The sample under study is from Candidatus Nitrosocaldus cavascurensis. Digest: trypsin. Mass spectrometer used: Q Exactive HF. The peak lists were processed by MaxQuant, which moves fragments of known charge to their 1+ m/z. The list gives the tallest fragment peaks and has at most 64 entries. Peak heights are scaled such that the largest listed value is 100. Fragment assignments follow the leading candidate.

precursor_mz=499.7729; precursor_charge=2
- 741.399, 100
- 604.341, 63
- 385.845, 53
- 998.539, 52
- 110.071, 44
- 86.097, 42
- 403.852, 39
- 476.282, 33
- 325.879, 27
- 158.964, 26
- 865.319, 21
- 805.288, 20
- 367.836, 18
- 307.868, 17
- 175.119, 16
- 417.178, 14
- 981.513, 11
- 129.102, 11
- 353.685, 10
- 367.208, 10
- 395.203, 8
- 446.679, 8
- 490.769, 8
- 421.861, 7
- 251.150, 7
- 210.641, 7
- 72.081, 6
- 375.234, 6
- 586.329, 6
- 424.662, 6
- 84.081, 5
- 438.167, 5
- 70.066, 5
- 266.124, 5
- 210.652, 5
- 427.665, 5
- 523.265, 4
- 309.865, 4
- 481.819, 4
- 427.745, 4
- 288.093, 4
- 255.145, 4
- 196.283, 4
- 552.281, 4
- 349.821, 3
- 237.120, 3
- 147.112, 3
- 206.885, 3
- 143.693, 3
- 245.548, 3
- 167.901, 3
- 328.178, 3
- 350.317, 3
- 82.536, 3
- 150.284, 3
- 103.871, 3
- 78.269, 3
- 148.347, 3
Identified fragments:
m/z 175.119: y1
m/z 375.234: y3
m/z 476.282: y4
m/z 604.341: y5
m/z 741.399: y6
m/z 427.745: y7++
m/z 395.203: b4
m/z 523.265: b5
m/z 586.329: y5-H2O
m/z 367.208: a4
m/z 490.769: p-H2O++
m/z 998.539: p
m/z 251.150: internal LH
m/z 266.124: internal HQ
m/z 86.097: imm(L/I)
m/z 110.071: imm(H)
Ranked matches:
* GSLHQTSIR (confidence 99%)
PTMs: none; Elemental formula: C41H71N15O14; Calculated mass: 997.5305 Da; Intensity explained: 51%; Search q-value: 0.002; Peptide ends: one end was not made by the enzyme; Order not fixed by the main ion series: G1-S2, S7-I8